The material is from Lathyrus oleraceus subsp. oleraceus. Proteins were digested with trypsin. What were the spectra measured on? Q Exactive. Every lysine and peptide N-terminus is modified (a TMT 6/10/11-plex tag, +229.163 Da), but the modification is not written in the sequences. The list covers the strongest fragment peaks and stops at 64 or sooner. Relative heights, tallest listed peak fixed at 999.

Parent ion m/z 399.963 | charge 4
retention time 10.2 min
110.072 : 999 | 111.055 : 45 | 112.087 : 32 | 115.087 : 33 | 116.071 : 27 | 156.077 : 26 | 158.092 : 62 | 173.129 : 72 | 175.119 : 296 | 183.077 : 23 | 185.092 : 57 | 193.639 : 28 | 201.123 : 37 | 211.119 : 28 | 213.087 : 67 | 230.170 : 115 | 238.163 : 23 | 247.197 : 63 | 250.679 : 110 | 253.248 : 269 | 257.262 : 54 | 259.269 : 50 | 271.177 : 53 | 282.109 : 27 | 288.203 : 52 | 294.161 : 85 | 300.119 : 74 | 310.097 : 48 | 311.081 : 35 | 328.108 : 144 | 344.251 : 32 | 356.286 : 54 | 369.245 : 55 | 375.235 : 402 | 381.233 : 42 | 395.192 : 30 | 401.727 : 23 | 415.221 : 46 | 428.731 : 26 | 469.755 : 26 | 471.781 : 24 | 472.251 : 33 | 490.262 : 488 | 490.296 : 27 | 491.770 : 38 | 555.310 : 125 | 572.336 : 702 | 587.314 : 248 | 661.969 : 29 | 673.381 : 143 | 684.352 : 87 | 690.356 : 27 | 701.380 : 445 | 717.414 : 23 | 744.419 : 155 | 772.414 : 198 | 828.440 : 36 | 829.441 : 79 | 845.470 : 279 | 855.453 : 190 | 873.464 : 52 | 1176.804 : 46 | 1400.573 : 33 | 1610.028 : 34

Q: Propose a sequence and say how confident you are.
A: RADEATHPDSLR - 0.99

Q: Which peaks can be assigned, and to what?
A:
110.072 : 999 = Imm-H | 111.055 : 45 = none | 112.087 : 32 = Imm-R-NH3 | 115.087 : 33 = none | 116.071 : 27 = none | 156.077 : 26 = none | 158.092 : 62 = y1-NH3 | 173.129 : 72 = SL-CO internal | 175.119 : 296 = y1 | 183.077 : 23 = none | 185.092 : 57 = PD-CO internal | 193.639 : 28 = b1^2 | 201.123 : 37 = SL internal | 211.119 : 28 = none | 213.087 : 67 = PD internal | 230.170 : 115 = whole tag | 238.163 : 23 = none | 247.197 : 63 = none | 250.679 : 110 = none | 253.248 : 269 = none | 257.262 : 54 = none | 259.269 : 50 = none | 271.177 : 53 = y2-NH3 | 282.109 : 27 = PDS-H2O internal | 288.203 : 52 = y2 | 294.161 : 85 = y5^2 | 300.119 : 74 = PDS internal | 310.097 : 48 = none | 311.081 : 35 = none | 328.108 : 144 = none | 344.251 : 32 = none | 356.286 : 54 = none | 369.245 : 55 = none | 375.235 : 402 = y3 | 381.233 : 42 = none | 395.192 : 30 = none | 401.727 : 23 = none | 415.221 : 46 = none | 428.731 : 26 = none | 469.755 : 26 = none | 471.781 : 24 = none | 472.251 : 33 = y4-H2O | 490.262 : 488 = y4 | 490.296 : 27 = none | 491.770 : 38 = none | 555.310 : 125 = b3-NH3 | 572.336 : 702 = b3 | 587.314 : 248 = y5 | 661.969 : 29 = none | 673.381 : 143 = a4 | 684.352 : 87 = b4-NH3 | 690.356 : 27 = none | 701.380 : 445 = b4 | 717.414 : 23 = none | 744.419 : 155 = a5 | 772.414 : 198 = b5 | 828.440 : 36 = none | 829.441 : 79 = none | 845.470 : 279 = a6 | 855.453 : 190 = b6-H2O | 873.464 : 52 = b6 | 1176.804 : 46 = none | 1400.573 : 33 = none | 1610.028 : 34 = none

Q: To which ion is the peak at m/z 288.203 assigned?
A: The ion observed at m/z 288.203 is y2. It represents the last 2 residues (LR), charge 1+.

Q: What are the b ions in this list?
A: b1, b3, b4, b5 and b6.